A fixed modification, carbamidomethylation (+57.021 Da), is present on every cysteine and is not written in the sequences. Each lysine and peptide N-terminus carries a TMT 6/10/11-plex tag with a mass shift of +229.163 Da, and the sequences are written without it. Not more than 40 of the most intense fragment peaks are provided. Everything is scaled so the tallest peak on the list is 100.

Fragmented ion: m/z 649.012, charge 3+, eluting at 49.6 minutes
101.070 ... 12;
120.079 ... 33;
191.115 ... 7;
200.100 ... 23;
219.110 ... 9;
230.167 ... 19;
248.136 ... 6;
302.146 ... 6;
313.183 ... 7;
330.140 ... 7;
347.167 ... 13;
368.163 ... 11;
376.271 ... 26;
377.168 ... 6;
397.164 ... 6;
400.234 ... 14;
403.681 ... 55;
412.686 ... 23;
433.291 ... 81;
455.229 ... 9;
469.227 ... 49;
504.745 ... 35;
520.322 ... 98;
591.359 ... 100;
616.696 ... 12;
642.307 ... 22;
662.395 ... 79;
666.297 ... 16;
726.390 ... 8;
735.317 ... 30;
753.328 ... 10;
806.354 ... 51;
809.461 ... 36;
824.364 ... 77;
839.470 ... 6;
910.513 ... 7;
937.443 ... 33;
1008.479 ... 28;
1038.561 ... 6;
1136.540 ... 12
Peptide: S(+79.97)TPASAIAQFAASGK
Chance of being right: 65%
Competing matches: ST(+79.97)PASAIAQFAASGK (35%)
Too few site-determining ions to place the modification firmly.
Protein match: Pyruvate:ferredoxin oxidoreductase (CA_C2229, Q97GY6); Location: 1006-1020; Organism: Clostridium acetobutylicum
Peak annotations for the leading candidate: 101.07 [imm(Q)], 120.08 [imm(F)], 191.12 [internal FA-CO], 200.10 [internal AQ], 219.11 [internal FA], 230.17 [intact tag], 313.18 [internal IAQ], 347.17 [internal AQF], 376.27 [y1], 397.16 [b1], 400.23 [b2-H3PO4], 433.29 [y2], 520.32 [y3], 591.36 [y4], 662.40 [y5], 666.30 [b4], 726.39 [b6-H3PO4], 735.32 [b5-H2O], 753.33 [b5], 806.35 [b6-H2O], 809.46 [y6], 824.36 [b6], 839.47 [b7-H3PO4], 910.51 [b8-H3PO4], 937.44 [b7], 1008.48 [b8], 1038.56 [b9-H3PO4], 1136.54 [b9]

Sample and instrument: The analysed material came from Clostridium acetobutylicum. Sample details: medium: P2 fermentation medium. The peptides result from digestion with trypsin. The peptide ions were fragmented by HCD; the mass spectrometer was Q Exactive.